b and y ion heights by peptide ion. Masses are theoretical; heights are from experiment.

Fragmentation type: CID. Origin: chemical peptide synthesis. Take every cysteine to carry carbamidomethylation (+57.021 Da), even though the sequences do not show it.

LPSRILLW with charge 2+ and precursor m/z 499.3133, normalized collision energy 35
205.097 40 y1
211.144 3 b2
227.642 3 b4 2+
318.181 34 y2
340.726 7 b6 2+
397.268 15 b7 2+
431.265 2 y3
442.771 65 y7 2+
454.277 4 b4
567.361 8 b5
680.445 52 b6
787.482 12 y6
793.529 100 b7
884.535 8 y7

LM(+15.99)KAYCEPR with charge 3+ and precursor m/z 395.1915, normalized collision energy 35
136.589 5 y2 2+
175.119 3 y1
261.127 3 b2
272.172 61 y2
281.126 3 y4 2+
312.165 4 b5 2+
362.658 4 y5 2+
389.222 7 b3
401.214 5 y3
456.701 14 b7 2+
460.259 2 b4
462.224 36 y7 2+
505.228 3 b8 2+
535.742 100 y8 2+
561.245 13 y4
623.322 2 b5
724.308 3 y5
795.345 5 y6

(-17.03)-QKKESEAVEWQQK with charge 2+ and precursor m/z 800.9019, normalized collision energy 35
240.134 9 b2
275.171 7 y2
368.229 13 b3
403.230 7 y3
409.214 2 y6 2+
444.732 3 y7 2+
497.272 28 b4
552.770 2 y9 2+
584.304 11 b5
589.309 69 y4
599.791 2 b10 2+
663.820 5 b11 2+
681.338 61 y11 2+
713.346 39 b6
718.352 100 y5
727.849 18 b12 2+
745.386 2 y12 2+
784.384 32 b7
817.420 38 y6
883.452 79 b8
888.457 68 y7
1012.495 58 b9
1017.500 25 y8
1104.532 68 y9
1198.574 28 b10
1233.575 35 y10
1326.632 25 b11
1361.670 3 y11
1454.691 9 b12

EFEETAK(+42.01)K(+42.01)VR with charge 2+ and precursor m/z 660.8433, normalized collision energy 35
274.187 34 y2
277.118 5 b2
343.221 3 y5 2+
393.745 3 y6 2+
406.161 7 b3
439.201 1 b7 2+
444.293 100 y3
458.267 11 y7 2+
522.788 12 y8 2+
524.253 2 b8 2+
535.203 10 b4
573.787 4 b9 2+
596.322 8 y9 2+
614.398 79 y4
636.251 14 b5
685.436 62 y5
707.288 16 b6
786.483 60 y6
877.394 26 b7
915.526 33 y7
1044.568 19 y8
1047.499 25 b8
1146.568 87 b9
1191.637 2 y9